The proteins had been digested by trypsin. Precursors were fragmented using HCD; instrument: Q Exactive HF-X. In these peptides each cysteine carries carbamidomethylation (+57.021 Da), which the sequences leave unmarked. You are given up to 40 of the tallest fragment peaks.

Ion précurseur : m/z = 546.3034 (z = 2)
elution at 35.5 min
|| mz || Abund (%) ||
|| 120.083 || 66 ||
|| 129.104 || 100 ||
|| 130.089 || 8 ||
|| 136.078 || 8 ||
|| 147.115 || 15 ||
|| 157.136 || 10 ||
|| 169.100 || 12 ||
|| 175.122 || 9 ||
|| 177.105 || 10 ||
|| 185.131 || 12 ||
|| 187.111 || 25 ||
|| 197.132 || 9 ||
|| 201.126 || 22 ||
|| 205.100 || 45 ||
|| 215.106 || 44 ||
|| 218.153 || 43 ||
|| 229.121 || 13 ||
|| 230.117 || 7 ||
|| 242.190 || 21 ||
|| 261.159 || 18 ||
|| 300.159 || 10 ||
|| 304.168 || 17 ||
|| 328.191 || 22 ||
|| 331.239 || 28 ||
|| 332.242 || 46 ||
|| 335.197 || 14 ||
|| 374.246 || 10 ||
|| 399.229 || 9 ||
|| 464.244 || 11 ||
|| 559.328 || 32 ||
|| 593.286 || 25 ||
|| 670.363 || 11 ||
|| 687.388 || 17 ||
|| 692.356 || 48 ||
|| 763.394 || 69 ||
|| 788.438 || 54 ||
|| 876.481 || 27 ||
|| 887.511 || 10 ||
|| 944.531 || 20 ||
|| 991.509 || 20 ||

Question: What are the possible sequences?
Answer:
#1 FGVTQGQLNK, 0.99

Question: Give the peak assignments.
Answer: 120.083 is immonium F, 129.104 is y1-H2O, 130.089 is y1-NH3, 147.115 is y1, 177.105 is a2, 205.100 is b2, 261.159 is y2, 304.168 is b3, 374.246 is y3, 559.328 is y5, 670.363 is y6-NH3, 687.388 is y6, 788.438 is y7, 887.511 is y8, 944.531 is y9
Probable co-eluting peptide: VDIAVEETSK, charge 2, m/z 545.79; its peaks: 215.106 is b2, 328.191 is b3, 335.197 is y3, 399.229 is b4, 464.244 is y4, 593.286 is y5, 692.356 is y6, 763.394 is y7, 876.481 is y8, 991.509 is y9